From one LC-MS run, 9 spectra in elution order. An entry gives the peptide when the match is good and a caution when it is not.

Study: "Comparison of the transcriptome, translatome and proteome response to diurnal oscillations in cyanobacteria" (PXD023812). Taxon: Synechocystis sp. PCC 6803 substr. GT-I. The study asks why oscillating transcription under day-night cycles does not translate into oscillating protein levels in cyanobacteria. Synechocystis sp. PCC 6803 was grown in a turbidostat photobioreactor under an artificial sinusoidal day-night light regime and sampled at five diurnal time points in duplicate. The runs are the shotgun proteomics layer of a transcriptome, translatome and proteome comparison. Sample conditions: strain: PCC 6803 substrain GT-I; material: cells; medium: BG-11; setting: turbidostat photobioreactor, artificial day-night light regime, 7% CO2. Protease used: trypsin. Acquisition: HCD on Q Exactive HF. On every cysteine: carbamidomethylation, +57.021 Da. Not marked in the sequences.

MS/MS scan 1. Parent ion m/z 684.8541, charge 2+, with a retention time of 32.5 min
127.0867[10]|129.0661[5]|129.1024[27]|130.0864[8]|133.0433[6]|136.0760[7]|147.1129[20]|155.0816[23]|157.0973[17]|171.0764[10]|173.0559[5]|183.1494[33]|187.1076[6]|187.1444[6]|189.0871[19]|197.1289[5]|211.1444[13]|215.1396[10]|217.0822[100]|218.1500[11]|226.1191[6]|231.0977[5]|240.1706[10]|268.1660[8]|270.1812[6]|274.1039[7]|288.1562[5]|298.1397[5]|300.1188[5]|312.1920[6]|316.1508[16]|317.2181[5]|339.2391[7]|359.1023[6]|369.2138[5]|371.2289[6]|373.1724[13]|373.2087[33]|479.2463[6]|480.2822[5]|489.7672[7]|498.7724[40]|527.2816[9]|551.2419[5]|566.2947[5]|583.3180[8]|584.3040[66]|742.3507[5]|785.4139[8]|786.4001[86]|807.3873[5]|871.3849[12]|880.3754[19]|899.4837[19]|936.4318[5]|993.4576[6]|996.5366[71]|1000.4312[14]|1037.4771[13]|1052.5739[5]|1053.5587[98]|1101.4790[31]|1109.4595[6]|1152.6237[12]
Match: TDVGPITTPNPQ(deam)K
Estimated probability: 95%
Molecular formula: C59H97N15O22 | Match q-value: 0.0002 | From protein: Slr0483 protein (slr0483, Q55176) | Position in protein: 28-40 | Taxon: Synechocystis sp. | Measured neutral mass: 1367.694 Da
Fragment matches: 217.08 is b2; 1053.56 is y10; 786.40 is y7; 996.54 is y9; 584.30 is y5; 498.77 is y9++; 373.21 is y3; 183.15 is int PI-CO; 129.10 is y1-H2O; 155.08 is int GP; 147.11 is y1; 189.09 is a2; 899.48 is y8; 157.10 is int VG; 316.15 is b3; 373.17 is b4; 211.14 is int PI; 1152.62 is y11; 215.14 is int IT; 127.09 is int GP-CO; 527.28 is y10++; 268.17 is int GPI; 130.09 is y1-NH3; 489.77 is y9-H2O++; 187.14 is int IT-CO; 312.19 is int PIT; 298.14 is b3-H2O; 369.21 is int GPIT; 197.13 is int IT-H2O; 288.16 is a3

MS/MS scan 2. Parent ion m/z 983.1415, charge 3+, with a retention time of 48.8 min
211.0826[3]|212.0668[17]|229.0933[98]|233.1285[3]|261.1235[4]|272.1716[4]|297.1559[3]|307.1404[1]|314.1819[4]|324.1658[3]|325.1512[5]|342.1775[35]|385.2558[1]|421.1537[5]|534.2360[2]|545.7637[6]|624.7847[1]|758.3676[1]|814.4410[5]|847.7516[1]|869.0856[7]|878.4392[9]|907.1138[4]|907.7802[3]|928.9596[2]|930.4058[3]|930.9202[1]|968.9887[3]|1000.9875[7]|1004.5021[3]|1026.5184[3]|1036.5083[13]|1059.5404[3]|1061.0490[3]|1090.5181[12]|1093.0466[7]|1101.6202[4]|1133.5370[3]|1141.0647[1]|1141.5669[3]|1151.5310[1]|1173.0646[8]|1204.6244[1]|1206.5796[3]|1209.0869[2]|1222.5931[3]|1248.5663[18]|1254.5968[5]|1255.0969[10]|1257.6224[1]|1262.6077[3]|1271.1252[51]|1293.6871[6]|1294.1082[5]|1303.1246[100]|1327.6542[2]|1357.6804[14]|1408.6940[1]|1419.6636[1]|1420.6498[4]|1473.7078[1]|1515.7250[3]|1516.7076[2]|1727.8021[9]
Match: NNIPYCLAGSIRDDGPLPDTEM(ox)NLVR at M+1
Estimated probability: 90%
Molecular formula: C124H200N36O43S2 | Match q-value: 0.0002 | From protein: Bifunctional arginine dihydrolase/ornithine cyclodeaminase ArgZ (argZ, P74535) | Position in protein: 591-616 | Taxon: Synechocystis sp. | Measured neutral mass: 2946.403 Da (M+1 peak)
Fragment matches: 1303.12 is y23++; 229.09 is b2; 1271.13 is y23-CH4SO++; 342.18 is b3; 212.07 is b2-NH3; 1357.68 is y12; 1036.51 is y19++; 1255.10 is y22++ M+1; 878.44 is y7; 1173.06 is y21++; 869.09 is y23+++; 1000.99 is y18++; 1093.05 is y20++; 1293.69 is y12-CH4SO; 545.76 is y9++; 421.15 is int PYC; 325.15 is b3-NH3; 1254.60 is y22++; 1294.11 is y23-H2O++; 814.44 is y7-CH4SO; 261.12 is int PY; 314.18 is a3; 233.13 is int PY-CO; 1141.57 is y21-CH4SO++ M+1; 1026.52 is y9-CH4SO; 968.99 is y18-CH4SO++; 1061.05 is y20-CH4SO++; 1004.50 is y19-CH4SO++; 324.17 is b3-H2O; 211.08 is b2-H2O; 1222.59 is y22-CH4SO++; 534.24 is int IPYC; 928.96 is b17++; 1141.06 is y21-CH4SO++; 1473.71 is parent++

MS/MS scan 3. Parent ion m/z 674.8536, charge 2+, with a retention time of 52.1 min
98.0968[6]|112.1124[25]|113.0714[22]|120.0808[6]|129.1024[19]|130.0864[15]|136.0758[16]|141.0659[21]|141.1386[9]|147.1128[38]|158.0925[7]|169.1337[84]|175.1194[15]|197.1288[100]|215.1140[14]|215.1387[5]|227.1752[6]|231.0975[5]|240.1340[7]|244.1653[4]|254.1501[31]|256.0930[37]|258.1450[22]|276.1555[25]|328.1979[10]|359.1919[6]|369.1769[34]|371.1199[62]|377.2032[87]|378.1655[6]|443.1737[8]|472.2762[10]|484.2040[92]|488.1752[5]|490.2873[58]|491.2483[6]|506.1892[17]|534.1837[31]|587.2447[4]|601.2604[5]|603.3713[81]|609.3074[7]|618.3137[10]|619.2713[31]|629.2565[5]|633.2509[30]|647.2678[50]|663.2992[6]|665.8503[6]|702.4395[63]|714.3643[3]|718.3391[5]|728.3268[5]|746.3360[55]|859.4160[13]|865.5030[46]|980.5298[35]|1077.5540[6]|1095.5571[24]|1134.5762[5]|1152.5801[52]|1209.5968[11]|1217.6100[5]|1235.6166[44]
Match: (+26)-LGGDDYVLLTEK
Estimated probability: 75%
Measured neutral mass: 1347.693 Da
Fragment matches: 197.13 is b2; 484.20 is b5; 377.20 is y3; 169.13 is a2; 603.37 is y5; 702.44 is y6; 490.29 is y4; 746.34 is b7; 1152.58 is y10; 647.27 is b6; 865.50 is y7; 147.11 is y1; 980.53 is y8; 369.18 is b4; 619.27 is a6; 254.15 is b3; 112.11 is a1; 276.16 is y2; 1095.56 is y9; 258.15 is y2-H2O; 129.10 is y1-H2O; 136.08 is Imm-Y; 130.09 is y1-NH3; 859.42 is b8; 1209.60 is y11; 472.28 is y4-H2O; 378.17 is int DYV; 227.18 is int LL; 665.85 is parent-H2O++; 491.25 is int DYVL; 359.19 is y3-H2O; 1077.55 is y9-H2O; 215.14 is int LT; 1134.58 is y10-H2O; 718.34 is a7; 728.33 is b7-H2O; 629.26 is b6-H2O; 231.10 is int TE

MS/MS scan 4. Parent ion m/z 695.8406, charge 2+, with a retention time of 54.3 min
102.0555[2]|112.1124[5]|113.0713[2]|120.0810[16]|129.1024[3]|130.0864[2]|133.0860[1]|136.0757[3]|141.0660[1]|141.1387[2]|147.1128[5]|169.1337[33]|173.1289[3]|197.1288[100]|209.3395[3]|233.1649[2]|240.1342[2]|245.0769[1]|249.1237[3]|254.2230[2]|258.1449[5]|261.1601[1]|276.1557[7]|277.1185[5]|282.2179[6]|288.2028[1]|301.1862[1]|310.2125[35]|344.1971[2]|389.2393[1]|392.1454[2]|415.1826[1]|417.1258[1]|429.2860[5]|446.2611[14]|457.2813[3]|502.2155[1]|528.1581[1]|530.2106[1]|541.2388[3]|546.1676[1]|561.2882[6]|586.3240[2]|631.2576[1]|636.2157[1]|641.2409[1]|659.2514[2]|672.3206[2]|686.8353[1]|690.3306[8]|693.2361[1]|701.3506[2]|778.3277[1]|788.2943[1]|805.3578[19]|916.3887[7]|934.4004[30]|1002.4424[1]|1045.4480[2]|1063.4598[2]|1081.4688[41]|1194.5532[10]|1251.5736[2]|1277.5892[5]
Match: (+26)-LGLFEDEDGIEK
Estimated probability: 85%
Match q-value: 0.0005 | From protein: Membrane protein (pilM, P74186) | Position in protein: 133-144 | Taxon: Synechocystis sp. | Measured neutral mass: 1389.667 Da
Fragment matches: 197.13 is b2; 1081.47 is y9; 310.21 is b3; 169.13 is a2; 934.40 is y8; 805.36 is y7; 120.08 is Imm-F; 446.26 is y4; 1194.55 is y10; 690.33 is y6; 276.16 is y2; 916.39 is y8-H2O; 282.22 is a3; 561.29 is y5; 258.14 is y2-H2O; 277.12 is int FE; 112.11 is a1; 147.11 is y1; 429.29 is a4; 457.28 is b4; 129.10 is y1-H2O; 249.12 is int FE-CO; 541.24 is y9++; 233.16 is int LF-CO; 586.32 is b5; 1063.46 is y9-H2O; 130.09 is y1-NH3; 701.35 is b6; 672.32 is y6-H2O; 392.15 is int FED; 102.06 is Imm-E; 1251.57 is y11; 389.24 is y3; 417.13 is int DEDG; 245.08 is int ED; 686.84 is parent-H2O++; 1002.44 is b9; 261.16 is int LF; 415.18 is int EDGI

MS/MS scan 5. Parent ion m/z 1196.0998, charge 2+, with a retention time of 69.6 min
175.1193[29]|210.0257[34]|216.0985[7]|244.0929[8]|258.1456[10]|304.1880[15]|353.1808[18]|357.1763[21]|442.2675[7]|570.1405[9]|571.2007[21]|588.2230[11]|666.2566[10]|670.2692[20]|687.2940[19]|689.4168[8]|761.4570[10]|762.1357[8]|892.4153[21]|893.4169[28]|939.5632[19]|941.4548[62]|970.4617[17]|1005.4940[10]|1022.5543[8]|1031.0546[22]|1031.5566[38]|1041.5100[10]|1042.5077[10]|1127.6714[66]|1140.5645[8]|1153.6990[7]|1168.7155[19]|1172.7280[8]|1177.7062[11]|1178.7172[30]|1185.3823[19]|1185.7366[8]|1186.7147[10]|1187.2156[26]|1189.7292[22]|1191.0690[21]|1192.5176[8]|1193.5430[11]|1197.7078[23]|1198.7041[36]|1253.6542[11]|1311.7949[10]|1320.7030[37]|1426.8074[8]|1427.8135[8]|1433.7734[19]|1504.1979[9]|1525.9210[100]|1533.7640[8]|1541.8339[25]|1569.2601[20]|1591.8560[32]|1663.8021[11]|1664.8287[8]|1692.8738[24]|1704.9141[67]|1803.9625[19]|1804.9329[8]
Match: DGNTEAVYN(deam)DIAPIVEATGLTVK
Estimated probability: 90%
Molecular formula: C104H167N25O39 | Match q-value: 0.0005 | From protein: Deoxyribose-phosphate aldolase (deoC, P73618) | Position in protein: 105-127 | Taxon: Synechocystis sp. | Measured neutral mass: 2390.185 Da
Fragment matches: 1704.91 is y16; 1127.67 is y11; 1198.70 is y12; 1541.83 is y15; 571.20 is b6-NH3; 670.27 is b7-NH3; 687.29 is b7; 1803.96 is y17; 588.22 is b6; 1311.79 is y13; 1427.81 is y14 M+1; 689.42 is y7; 1426.81 is y14

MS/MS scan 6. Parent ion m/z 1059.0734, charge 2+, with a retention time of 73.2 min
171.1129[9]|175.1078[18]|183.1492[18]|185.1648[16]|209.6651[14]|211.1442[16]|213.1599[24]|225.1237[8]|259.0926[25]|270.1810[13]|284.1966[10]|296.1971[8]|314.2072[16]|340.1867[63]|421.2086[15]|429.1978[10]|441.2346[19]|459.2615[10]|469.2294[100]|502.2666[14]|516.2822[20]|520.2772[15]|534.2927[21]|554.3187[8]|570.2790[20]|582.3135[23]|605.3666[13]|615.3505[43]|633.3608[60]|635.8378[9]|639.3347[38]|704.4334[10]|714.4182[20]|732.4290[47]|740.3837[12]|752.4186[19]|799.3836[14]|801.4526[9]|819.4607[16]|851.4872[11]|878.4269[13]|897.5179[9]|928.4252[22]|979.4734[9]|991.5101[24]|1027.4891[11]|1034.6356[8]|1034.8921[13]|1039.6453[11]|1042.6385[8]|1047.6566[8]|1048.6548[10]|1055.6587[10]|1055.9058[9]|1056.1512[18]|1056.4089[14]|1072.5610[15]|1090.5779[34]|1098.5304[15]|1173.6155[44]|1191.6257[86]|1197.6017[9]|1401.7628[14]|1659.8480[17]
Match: LVTYGVVSGDVTPIEEIGLVG
Estimated probability: 99%
Molecular formula: C96H157N21O32 | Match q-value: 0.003 | From protein: Allophycocyanin alpha chain (apcA, Q01951) | Position in protein: 91-111 | Taxon: Synechocystis sp. | Measured neutral mass: 2116.132 Da
Fragment matches: 469.23 is int PIEE; 1191.63 is b12; 340.19 is int PIE; 633.36 is b6; 732.43 is b7; 1173.62 is b12-H2O; 615.35 is b6-H2O; 639.33 is int PIEEIG; 1090.58 is b11; 259.09 is int EE; 213.16 is b2; 991.51 is b10; 582.31 is int PIEEI; 534.29 is b5; 714.42 is b7-H2O; 516.28 is b5-H2O; 441.23 is int TPIE; 183.15 is int PI-CO; 175.11 is y2; 1659.85 is b16; 819.46 is b8; 211.14 is int PI; 185.16 is a2; 314.21 is b3; 1072.56 is b11-H2O; 421.21 is int VTYG; 1401.76 is b14; 605.37 is a6; 270.18 is y3-H2O; 704.43 is a7; 284.20 is int IGL; 429.20 is int EEIG; 459.26 is b4-H2O; 171.11 is int IG; 801.45 is b8-H2O; 296.20 is b3-H2O

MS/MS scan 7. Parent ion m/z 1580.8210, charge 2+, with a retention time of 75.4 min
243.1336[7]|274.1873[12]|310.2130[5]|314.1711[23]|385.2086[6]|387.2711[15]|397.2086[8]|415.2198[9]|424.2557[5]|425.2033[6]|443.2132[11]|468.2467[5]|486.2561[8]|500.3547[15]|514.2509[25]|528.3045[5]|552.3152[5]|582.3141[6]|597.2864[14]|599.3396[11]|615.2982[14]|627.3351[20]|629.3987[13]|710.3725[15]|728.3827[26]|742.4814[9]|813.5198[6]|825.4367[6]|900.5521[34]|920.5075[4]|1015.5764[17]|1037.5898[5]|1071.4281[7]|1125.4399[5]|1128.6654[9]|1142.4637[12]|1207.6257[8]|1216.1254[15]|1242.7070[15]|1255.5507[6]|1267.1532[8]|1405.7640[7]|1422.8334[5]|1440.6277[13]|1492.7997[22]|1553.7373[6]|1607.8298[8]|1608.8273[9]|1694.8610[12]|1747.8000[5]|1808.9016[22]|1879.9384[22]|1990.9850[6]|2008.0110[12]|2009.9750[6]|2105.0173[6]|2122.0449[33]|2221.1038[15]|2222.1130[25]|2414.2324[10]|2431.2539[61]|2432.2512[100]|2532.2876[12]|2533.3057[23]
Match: AELEALTPIVNQANSDSYNLDSALELLVR at M+2
Estimated probability: 99%
Molecular formula: C137H224N36O49 | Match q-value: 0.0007 | From protein: Ferredoxin-dependent glutamate synthase 2 (gltS, P55038) | Position in protein: 291-319 | Taxon: Synechocystis sp. | Measured neutral mass: 3159.627 Da (M+2 peak)
Fragment matches: 2432.25 is y22 M+1; 2431.25 is y22; 900.55 is y8; 2122.04 is y19; 728.38 is b7; 2222.11 is y20 M+1; 514.25 is b5; 314.17 is b3; 2533.31 is y23 M+1; 1808.90 is y16; 1492.80 is y13; 1879.94 is y17; 627.34 is b6; 1015.58 is y9; 1242.71 is y11; 710.37 is b7-H2O; 2221.10 is y20; 387.27 is y3; 1216.13 is y22++; 500.35 is y4; 629.40 is y5; 1694.86 is y15; 2532.29 is y23; 274.19 is y2; 2008.01 is y18; 443.21 is b4; 599.34 is a6; 2414.23 is y22-NH3; 742.48 is y6; 1608.83 is y14 M+1; 1128.67 is y10; 415.22 is a4; 1607.83 is y14; 486.26 is a5; 1405.76 is y12; 243.13 is int EL; 1990.99 is y18-NH3; 2105.02 is y19-NH3; 425.20 is b4-H2O; 813.52 is y7; 825.44 is b8; 552.32 is int PIVNQ; 310.21 is int PIV; 1037.59 is b10; 424.26 is int PIVN; 920.51 is b9-H2O

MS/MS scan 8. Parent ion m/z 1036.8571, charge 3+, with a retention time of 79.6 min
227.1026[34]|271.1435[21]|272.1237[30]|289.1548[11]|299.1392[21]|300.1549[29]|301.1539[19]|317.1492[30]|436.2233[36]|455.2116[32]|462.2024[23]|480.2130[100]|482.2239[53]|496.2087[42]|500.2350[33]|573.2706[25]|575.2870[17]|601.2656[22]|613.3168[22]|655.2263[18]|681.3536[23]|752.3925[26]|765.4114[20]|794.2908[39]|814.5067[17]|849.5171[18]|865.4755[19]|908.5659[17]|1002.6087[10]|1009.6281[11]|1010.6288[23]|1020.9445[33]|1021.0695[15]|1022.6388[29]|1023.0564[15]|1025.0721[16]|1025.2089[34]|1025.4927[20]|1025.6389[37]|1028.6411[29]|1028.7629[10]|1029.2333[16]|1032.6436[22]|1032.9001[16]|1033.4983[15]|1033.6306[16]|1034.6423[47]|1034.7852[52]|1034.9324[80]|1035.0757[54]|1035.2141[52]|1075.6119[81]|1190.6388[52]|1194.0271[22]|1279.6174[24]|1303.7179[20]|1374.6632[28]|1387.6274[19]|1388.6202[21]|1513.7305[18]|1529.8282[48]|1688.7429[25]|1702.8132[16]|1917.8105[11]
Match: FGGILN(deam)GLDYEVWNPEIDPLLASNFSVK
Estimated probability: 90%
Molecular formula: C145H214N32O44 | From protein: Probable glycogen synthase 2 (glgA2, P72623) | Position in protein: 249-276 | Taxon: Synechocystis sp. | Measured neutral mass: 3107.549 Da
Fragment matches: 1075.61 is y10; 1190.64 is y11; 1529.83 is y14; 752.39 is y7; 1279.62 is b12; 681.35 is y6; 765.41 is y14++; 1303.72 is y12; 865.48 is y8; 1033.50 is b10-H2O; 289.15 is y5-NH3++

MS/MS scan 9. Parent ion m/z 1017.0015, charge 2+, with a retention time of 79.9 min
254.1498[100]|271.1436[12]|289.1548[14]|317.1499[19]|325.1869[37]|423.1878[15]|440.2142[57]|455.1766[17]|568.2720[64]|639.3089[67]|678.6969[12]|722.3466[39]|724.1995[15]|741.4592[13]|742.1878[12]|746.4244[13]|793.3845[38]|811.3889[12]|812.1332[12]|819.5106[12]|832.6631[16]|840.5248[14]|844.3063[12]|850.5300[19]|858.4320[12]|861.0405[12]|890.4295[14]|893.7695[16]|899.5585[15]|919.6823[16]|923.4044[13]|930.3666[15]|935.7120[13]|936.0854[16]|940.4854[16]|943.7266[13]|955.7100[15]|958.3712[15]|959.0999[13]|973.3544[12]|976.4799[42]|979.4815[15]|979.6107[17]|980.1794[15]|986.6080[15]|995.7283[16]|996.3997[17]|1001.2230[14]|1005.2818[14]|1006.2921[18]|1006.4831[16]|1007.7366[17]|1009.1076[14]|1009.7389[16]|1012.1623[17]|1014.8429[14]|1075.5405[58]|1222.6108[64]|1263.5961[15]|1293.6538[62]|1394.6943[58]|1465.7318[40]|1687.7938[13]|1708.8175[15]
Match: (+26)-INADQATAFVDDLMNQIK
Estimated probability: 90%
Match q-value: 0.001 | From protein: Slr0058 protein (slr0058, Q55149) | Position in protein: 73-90 | Taxon: Synechocystis sp. | Measured neutral mass: 2031.988 Da
Fragment matches: 254.15 is b2; 639.31 is b6; 1222.61 is y10; 568.27 is b5; 1293.65 is y11; 1075.54 is y9; 1394.69 is y12; 440.21 is b4; 976.48 is y8; 1465.73 is y13; 722.35 is b7-H2O; 793.38 is b8-H2O; 325.19 is b3; 423.19 is b4-NH3; 1708.82 is y15; 890.43 is y16++; 746.42 is y6; 811.39 is b8